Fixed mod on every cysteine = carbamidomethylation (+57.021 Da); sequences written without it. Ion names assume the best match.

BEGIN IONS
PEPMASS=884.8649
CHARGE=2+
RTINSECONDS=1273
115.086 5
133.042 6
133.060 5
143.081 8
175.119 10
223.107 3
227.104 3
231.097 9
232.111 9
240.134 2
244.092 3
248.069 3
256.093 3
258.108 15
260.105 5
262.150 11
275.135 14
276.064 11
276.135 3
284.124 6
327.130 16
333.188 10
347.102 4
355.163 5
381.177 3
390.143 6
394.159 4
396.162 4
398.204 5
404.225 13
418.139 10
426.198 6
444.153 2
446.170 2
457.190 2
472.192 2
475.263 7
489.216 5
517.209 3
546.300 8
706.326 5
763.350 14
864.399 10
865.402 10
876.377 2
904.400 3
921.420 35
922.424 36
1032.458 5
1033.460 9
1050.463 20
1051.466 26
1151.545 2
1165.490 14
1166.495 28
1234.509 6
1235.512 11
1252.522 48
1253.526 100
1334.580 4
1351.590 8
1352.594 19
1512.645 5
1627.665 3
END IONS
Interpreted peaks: [(175.119, "y_1 +R"), (262.150, "y_2 +S"), (333.188, "y_3 +A"), (404.225, "y_4 +A"), (475.263, "y_5 +A"), (546.300, "y_6 +A"), (706.326, "y_7 +C"), (763.350, "y_8 +G"), (864.399, "y_9 +T"), (921.420, "y_10 +G"), (1050.463, "y_11 +E"), (1165.490, "y_12 +D"), (1252.522, "y_13 +S"), (1351.590, "y_14 +V"), (143.081, "b_2 +AA"), (258.108, "b_3 +D"), (418.139, "b_4 +C"), (517.209, "b_5 +V"), (904.400, "y_10-NH3"), (1032.458, "y_11-H2O"), (1234.509, "y_13-H2O"), (115.086, "a_2"), (390.143, "a_4"), (489.216, "a_5"), (232.111, "int CV-CO"), (248.069, "int DC-CO"), (260.105, "int CV"), (276.064, "int DC"), (347.102, "int ADC"), (446.170, "int ADCV"), (133.042, "Imm-C(cam)"), (865.402, "y_9 isotope"), (922.424, "y_10 isotope"), (1051.466, "y_11 isotope")]
Match: AADCVSDEGTGCAAAASR
Confidence in the match: 99%
Modifications: only the fixed ones
Mass error: +0.0 ppm
Measured neutral mass: 1767.715 Da

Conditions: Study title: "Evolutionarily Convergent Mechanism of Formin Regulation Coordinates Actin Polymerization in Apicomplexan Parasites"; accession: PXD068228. This sample is of Toxoplasma gondii ME49 origin. Sample details: strain: ME49; extract: in-gel tryptic digest. The peptides come from proteins digested with trypsin. Data were collected on Orbitrap Eclipse.